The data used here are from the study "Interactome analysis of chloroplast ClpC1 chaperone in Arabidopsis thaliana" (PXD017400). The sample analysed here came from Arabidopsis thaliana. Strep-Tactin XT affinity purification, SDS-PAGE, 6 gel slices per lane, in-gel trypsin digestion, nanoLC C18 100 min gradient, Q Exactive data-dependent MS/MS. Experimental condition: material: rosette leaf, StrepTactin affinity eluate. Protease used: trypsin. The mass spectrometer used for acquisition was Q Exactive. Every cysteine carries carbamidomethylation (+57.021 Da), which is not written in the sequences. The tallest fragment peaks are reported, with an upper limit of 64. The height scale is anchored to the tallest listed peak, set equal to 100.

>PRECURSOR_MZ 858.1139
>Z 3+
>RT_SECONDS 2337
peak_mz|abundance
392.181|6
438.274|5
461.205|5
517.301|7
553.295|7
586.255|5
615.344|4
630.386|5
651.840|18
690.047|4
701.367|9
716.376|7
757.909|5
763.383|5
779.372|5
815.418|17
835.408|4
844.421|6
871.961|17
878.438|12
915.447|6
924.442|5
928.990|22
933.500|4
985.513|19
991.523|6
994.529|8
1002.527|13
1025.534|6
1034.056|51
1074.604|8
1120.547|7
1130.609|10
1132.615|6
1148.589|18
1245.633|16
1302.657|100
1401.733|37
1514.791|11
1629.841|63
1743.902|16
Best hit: YLDNPLNIDLVGDQDEKLAEGIK (prob. 0.99)
Chemical formula: C113H182N28O40
Calculated mass: 2571.3068 Da
Mass error: +5.1 ppm
Matched intensity: 78%
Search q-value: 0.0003
Measured neutral mass: 2571.320 Da
Marked peaks:
- y5, 517.301
- y6, 630.386
- y10, 1130.609
- y11, 1245.633
- y12, 1302.657
- y12^2, 651.840
- y13, 1401.733
- y13^2, 701.367
- y14, 1514.791
- y14^2, 757.909
- y15, 1629.841
- y15^2, 815.418
- y16^2, 871.961
- y17^2, 928.990
- y18^2, 985.513
- y19^2, 1034.056
- y21^2, 1148.589
- b3, 392.181
- y19-NH3^2, 1025.534
- b5-NH3, 586.255
- internal PLNI, 438.274
- internal PLNID, 553.295